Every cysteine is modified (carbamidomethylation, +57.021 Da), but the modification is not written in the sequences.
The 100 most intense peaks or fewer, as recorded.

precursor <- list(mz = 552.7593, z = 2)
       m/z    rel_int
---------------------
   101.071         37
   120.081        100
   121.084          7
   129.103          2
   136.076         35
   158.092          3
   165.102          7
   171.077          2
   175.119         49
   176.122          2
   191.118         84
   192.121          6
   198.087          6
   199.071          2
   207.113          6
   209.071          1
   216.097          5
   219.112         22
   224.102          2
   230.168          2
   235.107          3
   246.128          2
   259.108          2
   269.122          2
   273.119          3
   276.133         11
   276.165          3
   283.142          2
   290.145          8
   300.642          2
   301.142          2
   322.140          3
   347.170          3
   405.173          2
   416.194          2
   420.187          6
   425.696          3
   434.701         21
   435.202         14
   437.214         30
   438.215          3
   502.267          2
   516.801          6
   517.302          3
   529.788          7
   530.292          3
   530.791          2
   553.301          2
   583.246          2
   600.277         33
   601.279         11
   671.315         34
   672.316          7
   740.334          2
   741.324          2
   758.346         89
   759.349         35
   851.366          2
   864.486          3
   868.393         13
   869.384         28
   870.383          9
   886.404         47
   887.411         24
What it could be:
#1 AFQSAYFN[Deamidated]R [99%]
PTMs: deamidation on N8
Monoisotopic mass: 1103.5036 Da
Precursor error: +0.4 ppm
Matched intensity: 93%
Neutral mass: 1103.504 Da
Interpreted peaks:
175.12	y1+
290.15	y2+
437.21	y3+
600.28	y4+
300.64	y4++
671.32	y5+
758.35	y6+
886.40	y7+
219.11	b2+
347.17	b3+
158.09	y1-NH3+
273.12	y2-NH3+
420.19	y3-NH3+
583.25	y4-NH3+
740.33	y6-H2O+
741.32	y6-NH3+
868.39	y7-H2O+
869.38	y7-NH3+
434.70	y7-H2O++
416.19	b4-H2O+
191.12	a2+
198.09	QS-H2O internal
207.11	AY-CO internal
216.10	QS internal
235.11	AY internal
276.13	FQ internal
322.14	SAY internal
101.07	immonium Q
120.08	immonium F
136.08	immonium Y
121.08	immonium F iso1
176.12	y1+ iso1
192.12	a2+ iso1
435.20	y7-H2O++ iso1
438.22	y3+ iso1
601.28	y4+ iso1
672.32	y5+ iso1
759.35	y6+ iso1
870.38	y7-NH3+ iso1
887.41	y7+ iso1

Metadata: Proteolytic enzyme: trypsin. Acquired on Q Exactive.